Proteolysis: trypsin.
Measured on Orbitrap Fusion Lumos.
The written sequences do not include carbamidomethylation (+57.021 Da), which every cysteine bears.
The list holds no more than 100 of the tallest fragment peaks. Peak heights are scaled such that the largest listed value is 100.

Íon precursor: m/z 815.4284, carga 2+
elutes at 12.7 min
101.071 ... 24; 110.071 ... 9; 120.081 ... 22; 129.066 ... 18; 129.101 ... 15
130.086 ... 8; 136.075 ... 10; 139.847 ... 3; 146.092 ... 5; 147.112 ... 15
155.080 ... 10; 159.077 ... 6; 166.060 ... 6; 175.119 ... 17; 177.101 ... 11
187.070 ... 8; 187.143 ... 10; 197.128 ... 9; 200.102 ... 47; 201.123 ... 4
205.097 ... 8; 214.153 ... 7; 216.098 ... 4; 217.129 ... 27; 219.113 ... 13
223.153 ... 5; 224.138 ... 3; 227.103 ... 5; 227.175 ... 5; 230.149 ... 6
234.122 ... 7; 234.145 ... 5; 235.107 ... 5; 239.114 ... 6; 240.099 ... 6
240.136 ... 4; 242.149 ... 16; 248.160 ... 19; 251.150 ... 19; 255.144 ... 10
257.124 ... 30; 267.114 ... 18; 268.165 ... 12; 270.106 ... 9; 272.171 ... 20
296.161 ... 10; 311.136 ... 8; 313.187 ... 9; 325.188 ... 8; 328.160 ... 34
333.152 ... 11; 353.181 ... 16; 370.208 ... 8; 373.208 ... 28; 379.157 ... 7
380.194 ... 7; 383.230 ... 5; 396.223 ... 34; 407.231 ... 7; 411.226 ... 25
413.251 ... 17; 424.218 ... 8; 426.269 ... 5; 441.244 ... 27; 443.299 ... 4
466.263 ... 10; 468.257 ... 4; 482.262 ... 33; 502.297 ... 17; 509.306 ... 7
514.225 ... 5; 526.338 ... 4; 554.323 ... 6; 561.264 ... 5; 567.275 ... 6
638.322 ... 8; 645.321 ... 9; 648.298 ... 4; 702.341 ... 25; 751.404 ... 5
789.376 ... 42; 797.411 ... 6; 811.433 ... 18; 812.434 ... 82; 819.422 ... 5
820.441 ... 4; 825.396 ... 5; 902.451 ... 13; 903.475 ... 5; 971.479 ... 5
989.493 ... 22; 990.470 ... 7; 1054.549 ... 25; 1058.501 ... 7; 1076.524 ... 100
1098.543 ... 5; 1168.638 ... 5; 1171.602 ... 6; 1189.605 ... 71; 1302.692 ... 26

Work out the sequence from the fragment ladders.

At charge 2+, a precursor m/z of 815.4284 gives a neutral mass of 1628.842 Da.

The y series goes from the C-terminus, and its starting value is water plus a proton (19.018):
y1 147.112: +128.094 = K
y2 248.160: +101.048 = T
y3 411.226: +163.066 = Y
y4 482.262: +71.036 = A
y5 645.321: +163.059 = Y
y6 702.341: +57.020 = G
y7 789.376: +87.035 = S
y8 902.451: +113.075 = L/I
y9 989.493: +87.042 = S
y10 1076.524: +87.031 = S
y11 1189.605: +113.081 = L/I
y12 1302.692: +113.087 = L/I
Between the last y ion and the whole peptide (MH+): 327.16 = a gap, not read here

b ladder, read from the N-terminal end, beginning with a proton (1.007):
b? 129.066: +128.059 = a gap, perhaps Q, or A + G
b? 200.102: +71.036 = A
b? 328.160: +128.058 = Q
b? 441.244: +113.084 = L/I
b? 554.323: +113.079 = L/I

Result: <128.059>AQLLSSLSGYAYTK, incomplete where a mass is shown. L = Leu or Ile.

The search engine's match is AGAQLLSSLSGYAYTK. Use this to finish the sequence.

The gap of 128.059 is AG, calculated 128.059.
Total: 1628.841 Da calculated, 1628.842 Da from the precursor.

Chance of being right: 99%
Fragment matches: 101.071: a2, 129.066: b2, 129.101: y1-H2O, 130.086: y1-NH3, 136.075: immonium Y, 147.112: y1, 200.102: b3, 201.123: internal-LS, 214.153: internal-QL-CO, 227.175: internal-LL, 230.149: y2-H2O, 235.107: internal-YA, 242.149: internal-QL, 248.160: y2, 257.124: internal-GAQ, 311.136: b4-NH3, 313.187: internal-AQL, 328.160: b4, 370.208: internal-GAQL, 379.157: internal-SGYA, 411.226: y3, 413.251: a5, 424.218: b5-NH3, 426.269: internal-AQLL, 441.244: b5, 482.262: y4, 554.323: b6, 645.321: y5, 702.341: y6, 751.404: y14(2+), 789.376: y7, 902.451: y8, 971.479: y9-H2O, 989.493: y9, 1058.501: y10-H2O, 1076.524: y10, 1171.602: y11-H2O, 1189.605: y11, 1302.692: y12